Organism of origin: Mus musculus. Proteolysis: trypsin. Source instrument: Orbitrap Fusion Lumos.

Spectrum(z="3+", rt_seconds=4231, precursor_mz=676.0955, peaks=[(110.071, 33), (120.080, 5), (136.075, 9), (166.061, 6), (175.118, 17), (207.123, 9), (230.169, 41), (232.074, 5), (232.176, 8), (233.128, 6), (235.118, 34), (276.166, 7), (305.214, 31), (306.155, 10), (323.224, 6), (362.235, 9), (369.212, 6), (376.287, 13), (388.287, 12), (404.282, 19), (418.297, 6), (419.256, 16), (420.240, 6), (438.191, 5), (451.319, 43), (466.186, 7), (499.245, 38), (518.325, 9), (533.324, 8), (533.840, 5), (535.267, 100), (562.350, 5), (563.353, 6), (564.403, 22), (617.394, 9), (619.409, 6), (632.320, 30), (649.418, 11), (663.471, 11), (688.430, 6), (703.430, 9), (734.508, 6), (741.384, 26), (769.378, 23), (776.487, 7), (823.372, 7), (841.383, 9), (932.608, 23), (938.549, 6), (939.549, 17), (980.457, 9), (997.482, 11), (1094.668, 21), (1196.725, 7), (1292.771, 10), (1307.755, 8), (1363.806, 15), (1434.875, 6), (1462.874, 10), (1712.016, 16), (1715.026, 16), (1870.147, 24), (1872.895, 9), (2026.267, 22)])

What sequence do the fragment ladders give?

Precursor m/z 676.0955, charge 3+, neutral mass 2025.265 Da.

The y series is read from the C-terminus and starts from water plus a proton (19.018):
y1 451.319: +432.301 = K(+304.21)
y2 564.403: +113.084 = L/I
y3 663.471: +99.068 = V
y4 734.508: +71.037 = A
y6 932.608: +198.100 = possibly P + T (order not shown)
Delta (MH+ - last y): 1093.66 = residues not identified by this step

The b series goes from the N-terminus, and its starting value is a proton (1.007):
b1 404.282: +403.275 = V with the terminal +304.21
b2 533.324: +129.042 = E
b4 1094.668: +561.344 = possibly E + K(+304.21) (order not shown)
b6 1292.771: +198.103 = possibly P + T (order not shown)
b7 1363.806: +71.035 = A
b8 1462.874: +99.068 = V
What is left from the last b ion to MH+ less water: 545.39 = possibly K(+304.21) + L/I (order not shown)

The steps fix [TMTpro]-VE[561.344 Da][198.103 Da]AVLK[TMTpro], where a mass stands for residues that they leave open. L = Leu or Ile.

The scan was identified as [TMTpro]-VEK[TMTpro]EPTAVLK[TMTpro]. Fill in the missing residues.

- K[TMTpro]E: calculated 561.345, observed 561.344
- PT: calculated 198.100, observed 198.103
Its calculated mass is 2025.266 Da, and the precursor gives 2025.265.

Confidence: confident
Peak identities: 305.214: intact tag, 369.212: int. PTAV, 376.287: a1, 404.282: b1, 451.319: y1, 533.324: b2, 564.403: y2, 663.471: y3, 734.508: y4, 932.608: y6, 1094.668: b4, 1292.771: b6, 1363.806: b7, 1434.875: a8, 1462.874: b8, 2026.267: prec